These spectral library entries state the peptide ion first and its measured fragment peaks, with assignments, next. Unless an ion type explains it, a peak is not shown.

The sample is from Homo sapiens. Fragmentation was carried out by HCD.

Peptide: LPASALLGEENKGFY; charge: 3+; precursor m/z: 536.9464
120.081 40 immonium F
136.076 60 immonium Y
141.066 6 internal AS-H2O
141.102 7 internal PA-CO
159.076 17 internal AS
169.097 15 internal PA
182.082 68 y1
187.072 27 internal GE
211.144 6 b2
238.119 15 internal PAS-H2O
243.145 12 internal NK
256.130 22 internal PAS
327.166 44 internal PASA
351.206 22 b4-H2O
369.213 7 b4
385.244 5 internal SALL
412.256 31 a5
422.241 26 b5-H2O
440.251 100 b5
447.234 6 internal NKGF
514.267 23 y4
525.340 46 a6
535.323 17 b6-H2O
553.336 90 b6
628.309 23 y5
666.423 13 b7
714.383 16 b14(2+)
739.346 15 y6-H2O
757.355 20 y6
886.397 12 y7
943.412 30 y8
Conf.: very high

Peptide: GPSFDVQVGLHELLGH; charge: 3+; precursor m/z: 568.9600
110.072 71 immonium H
120.081 37 immonium F
127.087 100 a2
155.081 82 b2
156.077 85 y1
187.108 43 internal DV-CO
195.088 8 y2-H2O
207.113 47 internal SF-CO
213.098 51 y2
215.103 10 internal DV
224.103 37 b3-H2O
228.134 31 internal VQ
235.107 27 internal SF
242.113 38 b3
263.102 10 internal FD
267.110 10 internal HE
326.184 29 y3
332.123 39 internal SFD-H2O
343.163 32 internal DVQ
350.134 58 internal SFD
353.189 22 y6(2+)
439.270 19 y4
487.774 11 y9(2+)
493.277 10 internal LHEL
504.206 8 b5
542.801 14 y10-H2O(2+)
543.290 32 y10-NH3(2+)
550.299 37 y5-H2O
601.339 13 y11(2+)
658.857 22 y12(2+)
705.366 34 y6
731.328 9 b7
875.474 57 y8
974.544 28 y9
1085.573 21 y10-NH3
Conf.: very high